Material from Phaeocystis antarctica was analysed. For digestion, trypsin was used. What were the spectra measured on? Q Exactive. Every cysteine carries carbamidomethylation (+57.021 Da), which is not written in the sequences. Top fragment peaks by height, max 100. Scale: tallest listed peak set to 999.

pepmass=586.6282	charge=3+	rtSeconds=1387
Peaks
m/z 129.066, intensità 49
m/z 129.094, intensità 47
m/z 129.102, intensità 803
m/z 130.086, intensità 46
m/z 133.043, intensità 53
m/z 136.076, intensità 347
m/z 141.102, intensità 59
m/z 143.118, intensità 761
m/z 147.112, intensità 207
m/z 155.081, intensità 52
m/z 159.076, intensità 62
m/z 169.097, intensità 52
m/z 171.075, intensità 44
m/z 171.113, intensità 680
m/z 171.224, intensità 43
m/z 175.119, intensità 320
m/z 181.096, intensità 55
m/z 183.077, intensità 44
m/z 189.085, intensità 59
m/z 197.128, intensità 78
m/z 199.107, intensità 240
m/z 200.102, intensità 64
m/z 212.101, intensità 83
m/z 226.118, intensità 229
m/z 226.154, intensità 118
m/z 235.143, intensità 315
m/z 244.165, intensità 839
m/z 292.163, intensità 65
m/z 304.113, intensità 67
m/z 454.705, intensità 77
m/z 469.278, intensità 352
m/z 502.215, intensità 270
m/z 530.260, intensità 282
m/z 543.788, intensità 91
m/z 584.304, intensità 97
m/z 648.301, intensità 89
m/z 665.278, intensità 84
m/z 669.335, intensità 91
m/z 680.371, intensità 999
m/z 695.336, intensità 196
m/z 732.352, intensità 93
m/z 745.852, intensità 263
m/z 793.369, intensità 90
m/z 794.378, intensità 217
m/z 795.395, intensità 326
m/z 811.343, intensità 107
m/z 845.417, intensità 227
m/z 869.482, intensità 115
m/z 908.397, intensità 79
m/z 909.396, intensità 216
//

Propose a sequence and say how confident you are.
VAPTSTDYKDPNPQPK
Posterior probability: 99%
Lower-ranked matches: none close

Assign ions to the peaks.
147.112 y1
244.165 y2
469.278 y4
235.143 y4^2+
292.163 y5^2+
680.371 y6
795.395 y7
543.788 y9^2+
695.336 y12^2+
745.852 y13^2+
794.378 y14^2+
171.113 b2
129.102 y1-H2O
130.086 y1-NH3
226.154 y2-H2O
143.118 a2
141.102 internal AP-CO
169.097 internal AP
171.075 internal TS-H2O
181.096 internal PT-H2O
189.085 internal TS
199.107 internal PT
212.101 internal PN
226.118 internal PQ
304.113 internal STD
502.215 internal PTSTD
665.278 internal PTSTDY
136.076 Imm-Y

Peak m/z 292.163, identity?
The signal at m/z 292.163 is annotated y5^2+: the last 5 residues (NPQPK), charge 2+.

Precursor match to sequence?
Taking 586.6283 as the calculated m/z, the error equals -0.2 ppm.